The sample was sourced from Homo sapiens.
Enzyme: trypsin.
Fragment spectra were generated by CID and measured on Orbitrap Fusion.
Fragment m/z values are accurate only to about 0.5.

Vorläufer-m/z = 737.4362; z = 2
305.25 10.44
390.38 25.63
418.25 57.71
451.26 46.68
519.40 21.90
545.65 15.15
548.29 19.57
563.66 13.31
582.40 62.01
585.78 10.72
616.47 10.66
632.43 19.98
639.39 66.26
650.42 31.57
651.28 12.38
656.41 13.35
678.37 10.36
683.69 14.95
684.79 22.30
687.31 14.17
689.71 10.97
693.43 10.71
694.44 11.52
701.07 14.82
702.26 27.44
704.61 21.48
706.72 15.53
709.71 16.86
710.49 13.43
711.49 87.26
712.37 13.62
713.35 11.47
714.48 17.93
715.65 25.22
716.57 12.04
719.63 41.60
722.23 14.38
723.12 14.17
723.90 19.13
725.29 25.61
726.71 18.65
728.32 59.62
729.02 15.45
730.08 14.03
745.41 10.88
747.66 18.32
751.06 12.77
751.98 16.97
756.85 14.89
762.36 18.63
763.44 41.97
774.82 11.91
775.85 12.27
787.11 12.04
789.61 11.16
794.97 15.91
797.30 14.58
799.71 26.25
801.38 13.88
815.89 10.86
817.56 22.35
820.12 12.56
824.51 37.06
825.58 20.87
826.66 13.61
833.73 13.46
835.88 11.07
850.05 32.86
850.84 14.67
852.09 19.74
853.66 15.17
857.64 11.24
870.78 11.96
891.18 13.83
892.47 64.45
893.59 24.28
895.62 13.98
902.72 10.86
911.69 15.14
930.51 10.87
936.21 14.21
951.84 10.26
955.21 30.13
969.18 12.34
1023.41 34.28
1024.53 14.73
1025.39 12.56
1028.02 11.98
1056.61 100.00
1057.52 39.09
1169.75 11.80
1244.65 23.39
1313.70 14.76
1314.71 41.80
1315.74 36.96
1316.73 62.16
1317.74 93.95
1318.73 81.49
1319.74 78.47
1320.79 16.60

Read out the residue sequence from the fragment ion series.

The 2+ precursor at m/z 737.4362 corresponds to a neutral mass of 1472.858 Da.

Take water plus a proton (19.018) as the start and read the y series from the C-terminus:
y1 451.26: +432.24 = K(+304.21)
y2 582.40: +131.14 = M
y3 711.49: +129.09 = E
y4 824.51: +113.02 = L/I
y5 955.21: +130.70 = M
y6 1056.61: +101.40 = T
Step from the final y ion to the whole peptide (MH+): 417.26 = L/I with the terminal +304.21

We read the b series from the N-terminus, starting from a proton (1.007):
b1 418.25: +417.24 = L/I with the terminal +304.21
b2 519.40: +101.15 = T
b3 650.42: +131.02 = M
b4 763.44: +113.02 = L/I
b5 892.47: +129.03 = E
b6 1023.41: +130.94 = M
Remaining mass between the last b ion and MH+ - H2O: 432.44 = K(+304.21)

Assigned peptide [+304.2071]-ITMLEMK[+304.2071], theoretical mass 1472.859 Da. Telling L from I takes more than these masses.

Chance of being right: 0.99
Assignments: y1 +K[+304.2071] 451.26; y2 +M 582.40; y3 +E 711.49; y4 +L 824.51; y5 +M 955.21; y6 +T 1056.61; b1 +[+304.2071]-I 418.25; b2 +T 519.40; b3 +M 650.42; b4 +L 763.44; b5 +E 892.47; b6 +M 1023.41; b3-H2O 632.43; b4-H2O 745.41; a1 390.38; parent-H2O(2+) 728.32; b3 iso1 651.28; y3 iso1 712.37; y4 iso1 825.58; b5 iso1 893.59; b6 iso1 1024.53; y6 iso1 1057.52